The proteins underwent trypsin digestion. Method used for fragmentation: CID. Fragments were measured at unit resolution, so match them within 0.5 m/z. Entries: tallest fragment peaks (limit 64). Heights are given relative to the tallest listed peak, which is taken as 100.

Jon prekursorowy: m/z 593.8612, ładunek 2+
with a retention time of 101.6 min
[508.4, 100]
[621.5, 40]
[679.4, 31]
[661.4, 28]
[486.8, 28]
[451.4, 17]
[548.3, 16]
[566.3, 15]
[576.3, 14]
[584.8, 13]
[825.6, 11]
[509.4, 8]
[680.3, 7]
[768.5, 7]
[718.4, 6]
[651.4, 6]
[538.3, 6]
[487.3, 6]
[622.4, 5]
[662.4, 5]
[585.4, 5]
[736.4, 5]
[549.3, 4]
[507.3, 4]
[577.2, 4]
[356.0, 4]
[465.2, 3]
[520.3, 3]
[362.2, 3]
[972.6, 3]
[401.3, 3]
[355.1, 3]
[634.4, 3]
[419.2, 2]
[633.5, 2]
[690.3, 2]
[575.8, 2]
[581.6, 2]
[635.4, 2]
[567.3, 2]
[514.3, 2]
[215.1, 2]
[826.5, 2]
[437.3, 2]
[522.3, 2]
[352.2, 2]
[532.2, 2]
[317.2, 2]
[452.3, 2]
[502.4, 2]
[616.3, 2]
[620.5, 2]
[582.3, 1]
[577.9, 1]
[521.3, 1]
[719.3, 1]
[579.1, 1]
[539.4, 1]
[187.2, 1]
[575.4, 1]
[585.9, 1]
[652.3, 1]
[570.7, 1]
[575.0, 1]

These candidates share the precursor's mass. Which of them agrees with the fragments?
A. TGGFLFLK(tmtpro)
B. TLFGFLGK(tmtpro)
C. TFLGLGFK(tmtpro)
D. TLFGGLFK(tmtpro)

B - TLFGFLGK(tmtpro).

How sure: secure
Explained peaks:
y1+: 451.4
y2+: 508.4
y3+: 621.5
y4+: 768.5
y5+: 825.6
y6+: 972.6
y6++: 486.8
b3+: 362.2
b4+: 419.2
b5+: 566.3
b6+: 679.4
b7+: 736.4
b4-H2O+: 401.3
b5-H2O+: 548.3
b6-H2O+: 661.4
b7-H2O+: 718.4
a5+: 538.3
a6+: 651.4
p-H2O++: 584.8
y1+ isotope: 452.3
y2+ isotope: 509.4
b5-H2O+ isotope: 549.3
b5+ isotope: 567.3
y3+ isotope: 622.4
b6-H2O+ isotope: 662.4
b6+ isotope: 680.3
b7-H2O+ isotope: 719.3
y5+ isotope: 826.5